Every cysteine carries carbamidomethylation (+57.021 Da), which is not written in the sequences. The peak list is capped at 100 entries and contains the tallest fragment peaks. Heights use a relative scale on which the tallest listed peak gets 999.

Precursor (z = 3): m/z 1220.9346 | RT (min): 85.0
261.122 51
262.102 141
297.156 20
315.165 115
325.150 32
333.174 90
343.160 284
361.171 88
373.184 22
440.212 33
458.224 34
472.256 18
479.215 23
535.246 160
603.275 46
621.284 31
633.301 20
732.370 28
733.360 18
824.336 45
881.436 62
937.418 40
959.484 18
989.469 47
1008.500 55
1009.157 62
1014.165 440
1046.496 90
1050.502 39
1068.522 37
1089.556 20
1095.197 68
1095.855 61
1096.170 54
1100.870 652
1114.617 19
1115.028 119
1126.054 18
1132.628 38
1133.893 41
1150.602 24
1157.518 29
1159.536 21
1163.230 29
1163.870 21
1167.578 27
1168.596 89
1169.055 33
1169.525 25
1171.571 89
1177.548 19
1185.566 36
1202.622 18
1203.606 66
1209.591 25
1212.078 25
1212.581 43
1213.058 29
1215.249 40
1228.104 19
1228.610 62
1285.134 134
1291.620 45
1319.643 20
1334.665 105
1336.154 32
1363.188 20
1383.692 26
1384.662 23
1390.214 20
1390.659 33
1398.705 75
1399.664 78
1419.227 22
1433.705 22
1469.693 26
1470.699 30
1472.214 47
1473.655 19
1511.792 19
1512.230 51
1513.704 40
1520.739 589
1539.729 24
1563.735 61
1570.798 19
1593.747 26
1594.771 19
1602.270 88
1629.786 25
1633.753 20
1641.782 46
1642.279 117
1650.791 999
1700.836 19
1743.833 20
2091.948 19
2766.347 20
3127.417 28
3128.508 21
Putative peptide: SSSVPYPFQVNLLHNSEGRQEQILLSSDSASDR
Chance of being right: 0.99
Elemental formula: C156H246N46O56 | Theoretical neutral mass: 3659.7816 Da | Mass error: +0.1 ppm | Intensity explained: 57% | Backbone bonds with an ion: 20 of 32 | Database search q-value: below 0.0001 | Source protein: Rho guanine nucleotide exchange factor 16 (Arhgef16, Q3U5C8) | Stretches of unproven order: S16-E17, G18-E21, Q22-I23, S26-D28, S29-D32
Assignments:
- y5, 535.246
- y8, 824.336
- y9, 937.418
- y10, 1050.502
- y16++, 881.436
- y18++, 989.469
- y19++, 1046.496
- y20++, 1115.028
- y21++, 1171.571
- y22++, 1228.104
- y23++, 1285.134
- y24++, 1334.665
- y25++, 1398.705
- y26++, 1472.214
- y27++, 1520.739
- y28++, 1602.270
- y29++, 1650.791
- y30+++, 1133.893
- b3, 262.102
- b4, 361.171
- b5, 458.224
- b6, 621.284
- b12, 1319.643
- b21++, 1185.566
- b25++, 1419.227
- b32++, 1743.833
- y27-NH3++, 1512.230
- y28-NH3++, 1593.747
- y29-H2O++, 1641.782
- y29-NH3++, 1642.279
- b4-H2O, 343.160
- b5-H2O, 440.212
- b6-H2O, 603.275
- a4, 333.174
- precursor-NH3+++, 1215.249
- internal PY, 261.122
- internal PFQ, 373.184
- internal PFQV, 472.256
- internal PYPFQ, 633.301
- internal PYPFQV, 732.370

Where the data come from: The sample was sourced from Mus musculus. Conditions of this sample: strain: C57BL/6; material: jejunum enterocytes. Protease used: trypsin. Note that fragmentation was by HCD.